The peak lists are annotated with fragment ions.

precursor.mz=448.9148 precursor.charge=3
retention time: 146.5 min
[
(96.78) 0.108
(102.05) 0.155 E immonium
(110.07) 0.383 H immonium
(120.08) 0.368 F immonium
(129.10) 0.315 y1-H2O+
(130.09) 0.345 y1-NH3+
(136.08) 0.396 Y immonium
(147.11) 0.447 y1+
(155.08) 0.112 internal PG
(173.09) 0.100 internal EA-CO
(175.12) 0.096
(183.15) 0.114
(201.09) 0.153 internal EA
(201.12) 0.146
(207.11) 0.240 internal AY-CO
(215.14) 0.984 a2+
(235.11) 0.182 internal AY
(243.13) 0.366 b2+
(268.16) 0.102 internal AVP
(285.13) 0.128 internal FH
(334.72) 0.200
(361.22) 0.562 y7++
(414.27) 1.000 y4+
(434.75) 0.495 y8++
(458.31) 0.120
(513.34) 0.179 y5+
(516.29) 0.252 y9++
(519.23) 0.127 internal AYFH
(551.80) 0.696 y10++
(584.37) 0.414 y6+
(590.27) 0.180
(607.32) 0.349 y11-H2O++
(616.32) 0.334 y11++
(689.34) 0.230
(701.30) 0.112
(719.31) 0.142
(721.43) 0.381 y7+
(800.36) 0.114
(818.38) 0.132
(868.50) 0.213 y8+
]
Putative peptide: LEAYFHAVPGIK
Reliability: 70%
Competing matches: LEAYFHAVPGLK (prob. 30%)
Neutral mass: 1343.723 Da

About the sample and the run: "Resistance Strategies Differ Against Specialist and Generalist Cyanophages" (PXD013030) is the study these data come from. Conditions of this sample: organism: Synechococcus; treatment: cyanophage infection. The proteins were cleaved with trypsin. The instrument in this experiment was Q Exactive; ions were fragmented by HCD.